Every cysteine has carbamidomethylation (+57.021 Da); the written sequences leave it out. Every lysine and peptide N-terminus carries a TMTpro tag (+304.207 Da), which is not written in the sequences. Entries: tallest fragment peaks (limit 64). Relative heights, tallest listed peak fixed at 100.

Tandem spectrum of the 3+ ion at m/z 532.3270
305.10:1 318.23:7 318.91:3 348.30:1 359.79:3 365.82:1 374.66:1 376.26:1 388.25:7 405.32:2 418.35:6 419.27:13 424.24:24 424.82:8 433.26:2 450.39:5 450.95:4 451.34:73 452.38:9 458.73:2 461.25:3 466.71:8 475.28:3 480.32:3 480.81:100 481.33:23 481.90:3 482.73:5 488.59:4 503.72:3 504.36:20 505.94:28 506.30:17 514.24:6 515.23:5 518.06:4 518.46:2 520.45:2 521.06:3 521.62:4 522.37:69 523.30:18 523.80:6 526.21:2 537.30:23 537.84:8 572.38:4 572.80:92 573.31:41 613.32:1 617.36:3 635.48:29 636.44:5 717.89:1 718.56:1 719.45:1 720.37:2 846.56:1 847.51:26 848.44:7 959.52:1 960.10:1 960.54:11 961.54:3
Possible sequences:
* NVAEEIIAK (high, 99%)
Elemental formula: C59[13C]14H125N13[15N]4O21
Mass error: +0.3 ppm
Explained intensity: 67%
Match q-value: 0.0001
Species: Streptomyces formicae
Observed mass: 1593.959 Da
Peak labels: y3²⁺ at 318.23, b4²⁺ at 359.79, b1 at 419.27, b5²⁺ at 424.24, y1 at 451.34, y1+i at 452.38, b6²⁺ at 480.81, b2 at 518.46, y2 at 522.37, y2+i at 523.30, b7²⁺ at 537.30, b3-NH3 at 572.38, b8²⁺ at 572.80, y3 at 635.48, y3+i at 636.44, b5 at 847.51, b5+i at 848.44, b6 at 960.54, b6+i at 961.54

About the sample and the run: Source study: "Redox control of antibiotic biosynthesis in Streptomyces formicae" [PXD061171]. The sample was prepared from Streptomyces formicae. The sample: material: whole-cell biomass; medium: SFM agar; time: 5 days growth. Enzymatic digestion was performed using trypsin. Fragment spectra were generated by CID and measured on Orbitrap Eclipse. Low-resolution MS/MS; allow 0.5 m/z on fragment masses.